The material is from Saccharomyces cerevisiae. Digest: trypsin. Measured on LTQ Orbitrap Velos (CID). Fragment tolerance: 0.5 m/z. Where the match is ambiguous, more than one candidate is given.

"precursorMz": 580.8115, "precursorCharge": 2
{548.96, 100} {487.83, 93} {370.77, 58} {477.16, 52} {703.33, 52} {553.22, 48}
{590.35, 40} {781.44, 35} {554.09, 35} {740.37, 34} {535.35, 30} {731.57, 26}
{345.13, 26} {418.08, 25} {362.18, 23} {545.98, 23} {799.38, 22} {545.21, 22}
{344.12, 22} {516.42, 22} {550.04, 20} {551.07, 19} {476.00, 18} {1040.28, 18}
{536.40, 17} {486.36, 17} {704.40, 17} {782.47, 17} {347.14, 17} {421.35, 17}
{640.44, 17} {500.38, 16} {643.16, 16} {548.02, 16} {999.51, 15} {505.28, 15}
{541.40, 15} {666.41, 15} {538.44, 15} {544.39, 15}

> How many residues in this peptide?
10 residues long.

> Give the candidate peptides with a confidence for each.
EAEKLIDQSK
Reliability: 0.99
Competing matches: none

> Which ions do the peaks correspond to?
{"362.18": "y3", "477.16": "y4", "590.35": "y5", "703.33": "y6", "516.42": "y9(2+)", "799.38": "b7", "344.12": "y3-H2O", "345.13": "y3-NH3", "553.22": "b5-H2O", "666.41": "b6-H2O", "781.44": "b7-H2O", "704.40": "y6 M+1", "782.47": "b7-H2O M+1"}

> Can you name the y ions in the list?
y3, y4, y5, y6 and y9.